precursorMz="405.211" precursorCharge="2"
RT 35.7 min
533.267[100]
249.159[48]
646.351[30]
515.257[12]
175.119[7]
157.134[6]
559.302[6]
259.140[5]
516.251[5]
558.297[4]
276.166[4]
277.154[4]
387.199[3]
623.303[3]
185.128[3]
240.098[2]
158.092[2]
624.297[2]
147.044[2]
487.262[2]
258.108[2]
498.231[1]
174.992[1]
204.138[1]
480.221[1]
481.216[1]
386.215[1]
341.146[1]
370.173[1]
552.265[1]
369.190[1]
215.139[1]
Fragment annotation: 204.138: y_2 +GK, 533.267: y_7, 646.351: y_8 +L, 277.154: b_2 +YL, 515.257: y_7-H2O, 516.251: y_7-NH3, 259.140: b_2-H2O, 249.159: a_2
ID: YLSGGGAGK
Probability: 0.85
Theoretical neutral mass: 808.4079 Da
Protein match: Alpha-2-macroglobulin family protein (LMANV2_490014, A0AAQ1P1G5)

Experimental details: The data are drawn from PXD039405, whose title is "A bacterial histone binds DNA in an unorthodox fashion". Conditions of this sample: organism: Bdellovibrio bacteriovorus; material: cells; extract: whole cell extract; method: Q Exactive, HCD, 120 min gradient. The enzyme used for digestion was trypsin. Fragmentation mode: HCD.